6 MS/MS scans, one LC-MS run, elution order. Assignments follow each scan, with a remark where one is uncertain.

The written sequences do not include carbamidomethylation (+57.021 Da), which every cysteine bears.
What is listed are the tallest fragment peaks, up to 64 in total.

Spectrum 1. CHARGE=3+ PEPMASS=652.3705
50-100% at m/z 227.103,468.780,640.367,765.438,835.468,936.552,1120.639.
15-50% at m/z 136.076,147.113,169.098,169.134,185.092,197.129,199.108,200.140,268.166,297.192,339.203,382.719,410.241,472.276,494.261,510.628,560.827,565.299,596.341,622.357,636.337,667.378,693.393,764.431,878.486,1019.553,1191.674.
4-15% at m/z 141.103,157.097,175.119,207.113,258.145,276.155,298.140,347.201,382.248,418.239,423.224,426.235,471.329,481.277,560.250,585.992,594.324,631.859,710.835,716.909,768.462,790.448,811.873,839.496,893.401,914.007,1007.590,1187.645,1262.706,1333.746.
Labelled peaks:
141.103	int AP-CO
147.113	y1
157.097	int AP(ox)-CO
169.098	int AP
169.134	int PV-CO
185.092	int AP(ox)
197.129	int PV
199.108	int PE-CO
200.140	b2
227.103	int PE
258.145	y2-H2O
268.166	int PVA
276.155	y2
297.192	b3
298.140	int APE
339.203	int PVAA
347.201	b7++
382.719	b8++
410.241	int PVAAA
418.239	b9++
423.224	int PEPV
426.235	b4
468.780	y9++
472.276	y4
481.277	int P(ox)APAK
494.261	int PEPVA
560.827	y11++
565.299	int PEPVAA
585.992	y18+++
594.324	b13++
596.341	y12++
622.357	b6
631.859	y13++
640.367	y6
667.378	y14++
693.393	b7
716.909	y15++
764.431	b8
765.438	y16++
768.462	y7
835.468	b9
839.496	y8
878.486	y18++
914.007	y19++
936.552	y9
1007.590	y10
1019.553	b11
1120.639	y11
1187.645	b13
1191.674	y12
1262.706	y13
1333.746	y14
Possible identities:
1. KAPEPVAAAP(ox)APAKPAPVEK: 0.90
Chemical formula: C89H147N23O26 | Bonds covered: 17 of 19 | Taxon: Ectocarpus siliculosus | Neutral mass: 1954.090 Da

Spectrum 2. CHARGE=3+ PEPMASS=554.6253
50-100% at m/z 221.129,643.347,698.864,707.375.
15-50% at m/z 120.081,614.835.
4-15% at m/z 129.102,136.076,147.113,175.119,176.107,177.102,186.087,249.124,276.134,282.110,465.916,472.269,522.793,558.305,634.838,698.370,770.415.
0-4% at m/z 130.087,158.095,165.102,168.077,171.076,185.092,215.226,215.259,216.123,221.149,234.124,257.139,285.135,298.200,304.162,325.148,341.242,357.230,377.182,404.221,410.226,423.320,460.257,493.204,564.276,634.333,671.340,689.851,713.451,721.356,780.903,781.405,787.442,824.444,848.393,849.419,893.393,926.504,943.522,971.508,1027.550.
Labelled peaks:
120.081	Imm-F
158.095	y1-NH3
171.076	int GP(ox)
175.119	y1
185.092	int P(ox)A
186.087	int QG
221.129	a2
249.124	b2
276.134	int FQ
304.162	y2
377.182	b3
472.269	y8++
522.793	y9++
614.835	y11++
634.838	y12-NH3++
643.347	y12++
698.370	y13-H2O++
698.864	y13-NH3++
707.375	y13++
770.415	y6-NH3
780.903	y14++
781.405	y14++ isotope
787.442	y6
926.504	y8-NH3
943.522	y8
1027.550	y9-NH3
Possible identities:
1. TFQGP(ox)ATGVVVERER: 0.75
Neutral mass: 1660.854 Da

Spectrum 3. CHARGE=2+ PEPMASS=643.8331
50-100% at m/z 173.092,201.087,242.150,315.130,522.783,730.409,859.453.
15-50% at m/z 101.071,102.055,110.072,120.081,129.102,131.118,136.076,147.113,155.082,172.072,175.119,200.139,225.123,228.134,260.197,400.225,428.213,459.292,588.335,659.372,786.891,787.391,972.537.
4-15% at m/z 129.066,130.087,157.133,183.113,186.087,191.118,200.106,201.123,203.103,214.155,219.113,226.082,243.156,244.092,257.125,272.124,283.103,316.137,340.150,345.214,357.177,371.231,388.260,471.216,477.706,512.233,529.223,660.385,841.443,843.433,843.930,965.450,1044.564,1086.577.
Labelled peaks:
101.071	Imm-Q
102.055	Imm-E
129.102	y1-H2O
130.087	y1-NH3
147.113	y1
173.092	a2
200.139	int NL-CO
201.087	b2
214.155	int QL-CO
226.082	int EN-H2O
228.134	int NL
242.150	int QL
244.092	int EN
260.197	y2
272.124	int EAA
315.130	b3
357.177	int ENL
371.231	y3-NH3
388.260	y3
428.213	b4
459.292	y4
588.335	y5
659.372	y6
730.409	y7
841.443	y8-H2O
859.453	y8
972.537	y9
1086.577	y10
Possible identities:
1. AENLEAAQ(deam)AQLK: 0.99
Chemical formula: C54H91N15O21 | Bonds covered: 10 of 11 | Taxon: Ectocarpus siliculosus | Neutral mass: 1285.652 Da

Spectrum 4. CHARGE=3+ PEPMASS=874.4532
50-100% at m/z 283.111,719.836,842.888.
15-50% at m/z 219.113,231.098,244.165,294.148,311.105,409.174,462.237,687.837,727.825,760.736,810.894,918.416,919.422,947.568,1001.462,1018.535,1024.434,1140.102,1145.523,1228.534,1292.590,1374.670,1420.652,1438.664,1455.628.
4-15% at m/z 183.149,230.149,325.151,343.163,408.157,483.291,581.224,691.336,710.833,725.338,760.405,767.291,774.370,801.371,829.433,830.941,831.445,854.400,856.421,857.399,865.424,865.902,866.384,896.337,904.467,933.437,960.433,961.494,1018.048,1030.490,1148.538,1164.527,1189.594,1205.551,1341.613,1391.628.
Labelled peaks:
244.165	y2
325.151	b4-H2O
343.163	b4
483.291	y5
830.941	y19++
831.445	y19++ isotope
904.467	y20++
947.568	y10
961.494	b10
1018.048	y23++
1140.102	y25++
1189.594	b27++
Possible identities:
1. APSSPFGGLFGGN(deam)GGNGAKPAAPKPAAPK: 0.45
2. APSSPFGGLFGGNGGN(deam)GAKPAAPKPAAPK: 0.35
Neutral mass: 2620.338 Da

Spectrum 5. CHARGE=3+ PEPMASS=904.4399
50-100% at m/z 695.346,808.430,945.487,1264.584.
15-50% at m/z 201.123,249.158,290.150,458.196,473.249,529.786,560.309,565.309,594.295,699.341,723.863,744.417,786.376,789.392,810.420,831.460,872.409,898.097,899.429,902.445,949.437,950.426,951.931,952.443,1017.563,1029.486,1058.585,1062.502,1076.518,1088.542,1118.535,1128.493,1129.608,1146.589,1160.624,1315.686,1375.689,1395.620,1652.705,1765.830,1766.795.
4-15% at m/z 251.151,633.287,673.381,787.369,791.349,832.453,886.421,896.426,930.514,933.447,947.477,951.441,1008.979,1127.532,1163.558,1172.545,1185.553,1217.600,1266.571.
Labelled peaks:
201.123	int LS
251.151	int LH
458.196	b4
473.249	y8++
529.786	y9++
565.309	y10++
594.295	y5
695.346	y6
699.341	b6
723.863	y12++
786.376	b7
791.349	b13++
808.430	y7
898.097	p-H2O+++
945.487	y8
949.437	b8
951.931	b16++
1058.585	y9
1062.502	b9
1118.535	y19-NH3++
1129.608	y10
1264.584	b11
1315.686	y11
1395.620	b12
1652.705	b14
1765.830	b15
Possible identities:
1. RADDQLSYLSDMWALHITNTGFR picked at isotope +1: 0.99
Chemical formula: C119H180N34O37S | Bonds covered: 13 of 22 | Taxon: Ectocarpus siliculosus | Neutral mass: 2710.298 Da (M+1 peak)

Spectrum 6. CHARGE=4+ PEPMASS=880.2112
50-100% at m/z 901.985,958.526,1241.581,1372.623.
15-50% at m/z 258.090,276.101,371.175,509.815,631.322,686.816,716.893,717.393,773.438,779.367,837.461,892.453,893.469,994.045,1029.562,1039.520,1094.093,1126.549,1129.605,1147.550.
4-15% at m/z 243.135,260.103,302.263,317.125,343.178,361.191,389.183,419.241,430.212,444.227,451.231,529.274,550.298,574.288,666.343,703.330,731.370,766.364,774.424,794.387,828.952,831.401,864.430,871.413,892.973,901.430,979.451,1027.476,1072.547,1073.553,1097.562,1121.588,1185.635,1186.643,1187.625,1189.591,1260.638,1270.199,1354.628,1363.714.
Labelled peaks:
243.135	int IE
260.103	b2
317.125	b3
430.212	b4
509.815	y9++
529.274	b5
716.893	y13++
717.393	y13++ isotope
773.438	y14++
828.952	y15-NH3++
837.461	y15++
864.430	b8
892.973	y16-H2O++
893.469	y16-NH3++
901.985	y16++
958.526	y17++
979.451	b9
994.045	y18++
1029.562	y19++
1094.093	y20++
1129.605	y21++
1147.550	b11
1260.638	b12
1270.199	y24++
Possible identities:
1. GW(ox)GLVTYADPAIAEAAIEQLNNADLGGRPIHIR: 0.75
Neutral mass: 3516.816 Da

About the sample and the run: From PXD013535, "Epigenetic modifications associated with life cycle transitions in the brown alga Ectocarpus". The material is from Ectocarpus siliculosus. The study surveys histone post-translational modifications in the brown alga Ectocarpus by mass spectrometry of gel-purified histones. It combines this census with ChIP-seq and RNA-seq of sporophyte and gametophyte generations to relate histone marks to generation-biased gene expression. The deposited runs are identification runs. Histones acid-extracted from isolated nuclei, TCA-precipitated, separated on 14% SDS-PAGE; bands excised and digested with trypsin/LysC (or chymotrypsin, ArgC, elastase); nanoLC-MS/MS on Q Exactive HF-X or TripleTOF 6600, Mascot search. Conditions of this sample: strain: Ec32; material: histones from isolated nuclei; extract: acid-extracted histones, SDS-PAGE gel band, protease digest. The digest was prepared with trypsin. Instrument: Q Exactive HF-X (fragmentation by HCD).